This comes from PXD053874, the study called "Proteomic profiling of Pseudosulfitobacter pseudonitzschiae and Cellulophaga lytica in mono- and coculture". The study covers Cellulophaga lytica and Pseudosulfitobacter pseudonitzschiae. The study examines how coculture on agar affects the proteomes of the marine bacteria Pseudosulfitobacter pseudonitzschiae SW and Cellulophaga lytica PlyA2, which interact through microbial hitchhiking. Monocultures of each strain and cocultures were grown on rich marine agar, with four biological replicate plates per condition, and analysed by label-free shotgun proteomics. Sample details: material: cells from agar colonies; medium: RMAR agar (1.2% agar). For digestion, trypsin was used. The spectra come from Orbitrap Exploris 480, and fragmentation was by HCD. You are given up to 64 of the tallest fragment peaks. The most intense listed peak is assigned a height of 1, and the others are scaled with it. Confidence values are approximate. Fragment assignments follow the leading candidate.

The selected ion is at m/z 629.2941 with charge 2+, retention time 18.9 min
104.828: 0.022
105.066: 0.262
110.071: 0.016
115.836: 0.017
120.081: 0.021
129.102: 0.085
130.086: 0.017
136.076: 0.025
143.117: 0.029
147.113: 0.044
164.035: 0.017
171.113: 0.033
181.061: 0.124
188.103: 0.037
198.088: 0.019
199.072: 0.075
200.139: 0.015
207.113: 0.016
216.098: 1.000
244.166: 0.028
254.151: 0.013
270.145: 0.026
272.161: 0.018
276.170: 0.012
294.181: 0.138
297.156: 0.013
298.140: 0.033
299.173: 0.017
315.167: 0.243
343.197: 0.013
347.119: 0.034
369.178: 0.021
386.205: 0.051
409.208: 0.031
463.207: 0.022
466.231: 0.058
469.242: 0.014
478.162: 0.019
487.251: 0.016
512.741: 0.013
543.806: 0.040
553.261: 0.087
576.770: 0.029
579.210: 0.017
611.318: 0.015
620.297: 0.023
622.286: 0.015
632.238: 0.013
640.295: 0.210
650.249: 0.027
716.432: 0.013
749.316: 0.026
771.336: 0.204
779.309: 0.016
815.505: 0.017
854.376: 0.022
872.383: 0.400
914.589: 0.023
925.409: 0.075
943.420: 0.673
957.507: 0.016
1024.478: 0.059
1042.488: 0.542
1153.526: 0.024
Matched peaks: {"y1": 147.113, "y2": 294.181, "y3": 409.208, "y4": 466.231, "y5": 553.261, "y6": 640.295, "y7": 771.336, "y8": 872.383, "y9": 943.420, "y10": 1042.488, "b2": 216.098, "b3": 315.167, "b4": 386.205, "b5": 487.251, "y1-H2O": 129.102, "y1-NH3": 130.086, "y2-H2O": 276.170, "y6-H2O": 622.286, "y8-H2O": 854.376, "y9-H2O": 925.409, "y9-H2O 2+": 463.207, "y10-H2O": 1024.478, "y10-H2O 2+": 512.741, "y11-NH3": 1153.526, "y11-H2O 2+": 576.770, "b2-H2O": 198.088, "b2-NH3": 199.072, "b3-H2O": 297.156, "b3-NH3": 298.140, "b4-NH3": 369.178, "b5-H2O": 469.242, "a2": 188.103, "int VA-CO": 143.117, "int VA": 171.113, "int VAT-H2O": 254.151, "int VAT": 272.161, "int QVA": 299.173, "int SSGD": 347.119, "imm(F)": 120.081}
Likeliest peptide: SQVATMSSGDFK
Est. probability: 99%
Mods: none
Elemental formula: C52H84N14O20S
Calculated mass: 1256.5707 Da
Precursor error: +2.3 ppm
Bond coverage: 10 of 11
Source protein: Isocitrate dehydrogenase [NADP] (Celly_0015, F0RFA8)
Position in protein: 169-180
Precursor neutral mass: 1256.574 Da